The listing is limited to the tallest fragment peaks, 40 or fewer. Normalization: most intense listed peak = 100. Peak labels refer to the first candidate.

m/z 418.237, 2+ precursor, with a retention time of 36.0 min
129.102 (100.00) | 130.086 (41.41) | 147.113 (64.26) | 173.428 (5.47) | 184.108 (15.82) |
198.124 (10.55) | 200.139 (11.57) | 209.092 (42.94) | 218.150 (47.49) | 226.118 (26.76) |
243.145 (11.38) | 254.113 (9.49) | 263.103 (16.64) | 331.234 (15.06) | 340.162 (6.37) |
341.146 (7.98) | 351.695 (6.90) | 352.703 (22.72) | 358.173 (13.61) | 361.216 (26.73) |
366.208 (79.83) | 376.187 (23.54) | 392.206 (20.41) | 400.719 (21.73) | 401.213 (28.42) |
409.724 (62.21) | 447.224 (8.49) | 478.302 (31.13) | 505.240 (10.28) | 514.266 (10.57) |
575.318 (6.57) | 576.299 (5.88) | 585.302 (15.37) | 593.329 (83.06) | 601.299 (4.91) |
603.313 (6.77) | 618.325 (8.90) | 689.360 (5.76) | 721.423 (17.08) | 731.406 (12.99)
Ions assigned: 147.113 = y1 | 218.150 = y2 | 331.234 = y3 | 478.302 = y4 | 593.329 = y5 | 721.423 = y6 | 361.216 = y6^2+ | 243.145 = b2 | 358.173 = b3 | 505.240 = b4 | 618.325 = b5 | 689.360 = b6 | 129.102 = y1-H2O | 130.086 = y1-NH3 | 200.139 = y2-H2O | 575.318 = y5-H2O | 576.299 = y5-NH3 | 352.703 = y6-NH3^2+ | 226.118 = b2-NH3 | 340.162 = b3-H2O | 341.146 = b3-NH3 | 601.299 = b5-NH3 | 409.724 = prec-NH3^2+ | 263.103 = internal DF | 376.187 = internal DFL | 447.224 = internal DFLA
Possible sequences:
- NKDFLAK: very strong
PTMs: none
Molecular formula: C38H62N10O11
Theoretical neutral mass: 834.4600 Da
Matched intensity: 70%
Bonds covered: 6 of 6
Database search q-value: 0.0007
Neutral mass: 834.459 Da

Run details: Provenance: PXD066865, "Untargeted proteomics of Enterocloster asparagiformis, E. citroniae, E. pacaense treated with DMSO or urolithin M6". Experimental condition: material: cell lysate; treatment: vehicle (DMSO); time: 4 h. The proteins underwent trypsin digestion. Data acquired on Orbitrap Fusion.